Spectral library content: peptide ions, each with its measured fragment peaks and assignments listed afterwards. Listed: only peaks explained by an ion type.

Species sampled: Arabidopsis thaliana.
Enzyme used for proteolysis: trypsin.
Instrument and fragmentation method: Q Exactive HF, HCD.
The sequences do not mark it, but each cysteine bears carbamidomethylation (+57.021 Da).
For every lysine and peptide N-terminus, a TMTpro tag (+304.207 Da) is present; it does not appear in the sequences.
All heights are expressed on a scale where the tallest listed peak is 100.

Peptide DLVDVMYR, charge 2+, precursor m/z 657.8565
104.053	9	immonium M
112.087	8	immonium R-NH3
136.076	87	immonium Y
158.092	13	y1-NH3
175.119	65	y1
305.214	19	cleaved tag
321.156	21	y2-NH3
328.187	7	internal-LVD
338.182	7	y2
420.241	24	b1
452.196	8	y3-NH3
469.222	9	y3
533.326	13	b2
568.291	100	y4
632.393	8	b3
683.317	7	y5
747.420	48	b4
846.488	13	b5
895.470	45	y7
Match probability: 99%

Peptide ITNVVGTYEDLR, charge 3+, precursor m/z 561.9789
102.055	5	immonium E
112.087	3	immonium R-NH3
136.076	18	immonium Y
158.092	7	y1-NH3
175.119	24	y1
201.123	4	internal-DL-CO
229.118	4	internal-DL
271.176	7	y2-NH3
288.202	70	y2
305.214	14	cleaved tag
390.303	10	a1
403.229	6	y3
408.140	5	internal-YED
418.297	34	b1
501.335	11	b2-H2O
519.346	16	b2
532.273	9	y4
605.395	9	a3
615.377	9	b3-H2O
633.388	100	b3
695.334	10	y5
704.462	11	a4
732.456	31	b4
796.381	6	y6
835.392	10	y7-H2O
853.403	44	y7
934.457	4	y8-H2O
952.470	12	y8
Match probability: 99%

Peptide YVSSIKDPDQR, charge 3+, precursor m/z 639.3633
112.087	7	immonium R-NH3
136.076	9	immonium Y
158.093	8	y1-NH3
175.119	35	y1
285.167	6	y2-H2O
286.151	10	y2-NH3
303.178	100	y2
305.215	27	cleaved tag
440.284	4	a1
468.279	10	b1
498.230	5	y4-NH3
515.258	65	y4
567.348	5	b2
701.416	8	b7²⁺
741.411	5	b4
Match probability: 99%

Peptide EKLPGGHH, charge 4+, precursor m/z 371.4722
102.055	8	immonium E
110.072	100	immonium H
156.077	45	y1
252.109	11	internal-GGH
252.620	13	y5²⁺
275.125	11	y2-H2O
305.214	72	cleaved tag
349.162	24	internal-PGGH
406.262	10	a1
407.178	15	y4
433.783	57	b2²⁺
434.257	43	b1
490.325	4	b3²⁺
504.232	26	y5
Match probability: 99%

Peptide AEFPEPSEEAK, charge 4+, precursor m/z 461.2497
102.056	39	immonium E
120.081	100	immonium F
157.097	10	internal-PS-CO
167.082	10	internal-PS-H2O
185.092	11	internal-PS
199.071	4	internal-SE-H2O
199.108	12	internal-PE-CO
217.082	9	internal-SE
227.103	22	internal-PE
296.124	16	internal-EPS-H2O
305.215	24	cleaved tag
314.134	14	internal-EPS
348.258	14	a1
376.252	53	b1
433.310	10	y1-H2O
443.178	9	internal-EPSE
451.320	95	y1
477.300	14	a2
505.295	67	b2
522.356	34	y2
624.368	9	a3
651.407	6	y3
652.363	38	b3
878.456	17	b5
Match probability: 99%